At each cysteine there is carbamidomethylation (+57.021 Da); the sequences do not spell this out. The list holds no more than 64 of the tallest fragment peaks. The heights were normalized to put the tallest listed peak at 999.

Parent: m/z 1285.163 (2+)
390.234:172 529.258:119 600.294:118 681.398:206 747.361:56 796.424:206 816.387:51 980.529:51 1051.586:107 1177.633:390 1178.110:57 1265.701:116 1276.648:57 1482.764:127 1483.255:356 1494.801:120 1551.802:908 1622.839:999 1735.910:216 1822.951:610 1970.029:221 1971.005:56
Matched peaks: 390.234 is y4, 681.398 is y6, 796.424 is y7, 980.529 is y9, 1051.586 is y10, 1265.701 is y12, 1494.801 is y15, 1551.802 is y16, 1622.839 is y17, 1735.910 is y18, 1822.951 is y19, 1970.029 is y20, 529.258 is b6, 600.294 is b7, 747.361 is b8, 816.387 is b9-H2O, 1276.648 is precursor-NH3²⁺
Candidate: AIADSAAFSIAGGGDTLAAIDKYGVSK (near certain)
Modifications: none; Chemical formula: C113H181N29O39; Share of listed intensity explained: 81%; Backbone bonds with an ion: 13 of 26; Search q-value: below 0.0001; Source protein: Phosphoglycerate kinase (pgk, Q88D64); Protein positions: 328-354; Measured neutral mass: 2568.311 Da; Order not shown by the fragments: A1-A6, G13-D15, T16-L17, A19-I20, K22-Y23, G24-K27

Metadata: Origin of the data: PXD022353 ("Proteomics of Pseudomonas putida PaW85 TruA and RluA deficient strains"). Sample: Pseudomonas putida KT2440. Sample details: strain: PaW85 (KT2440 isogenic); material: whole cells; genotype: truA deletion; medium: M9 glucose + casamino acids; time: mid-log phase. The protein sample was treated with trypsin for digestion. Instrument of acquisition: LTQ Orbitrap XL.